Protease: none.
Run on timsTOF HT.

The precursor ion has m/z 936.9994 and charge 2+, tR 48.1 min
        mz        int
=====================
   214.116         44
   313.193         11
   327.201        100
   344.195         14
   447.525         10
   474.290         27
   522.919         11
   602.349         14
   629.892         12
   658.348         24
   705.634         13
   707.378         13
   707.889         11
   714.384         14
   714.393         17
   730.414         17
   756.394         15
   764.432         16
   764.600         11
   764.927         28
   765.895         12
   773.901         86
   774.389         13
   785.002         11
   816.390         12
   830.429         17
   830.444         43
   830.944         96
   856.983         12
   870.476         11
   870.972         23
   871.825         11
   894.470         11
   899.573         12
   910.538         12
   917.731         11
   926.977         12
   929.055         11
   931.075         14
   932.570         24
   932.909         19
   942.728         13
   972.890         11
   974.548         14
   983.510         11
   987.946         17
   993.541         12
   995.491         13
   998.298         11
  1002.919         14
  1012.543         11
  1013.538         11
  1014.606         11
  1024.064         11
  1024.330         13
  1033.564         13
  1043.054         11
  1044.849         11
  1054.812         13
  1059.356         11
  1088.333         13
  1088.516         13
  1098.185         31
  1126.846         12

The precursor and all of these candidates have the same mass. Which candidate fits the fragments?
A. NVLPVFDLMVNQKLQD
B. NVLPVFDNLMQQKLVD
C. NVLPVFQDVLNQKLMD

Pick B, NVLPVFDNLMQQKLVD. Compare the matched b and y ions: 5 for A, 10 for B and 6 for C.

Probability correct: 99%
Peak assignments: {"327.201": "b3", "773.901": "y13^2+", "214.116": "b2", "830.444": "y14^2+", "474.290": "y4", "870.972": "y15-H2O^2+", "730.414": "y6", "344.195": "int. PVF", "602.349": "y5", "974.548": "y8", "1012.543": "b9", "1013.538": "b9 isotope", "870.476": "b15^2+"}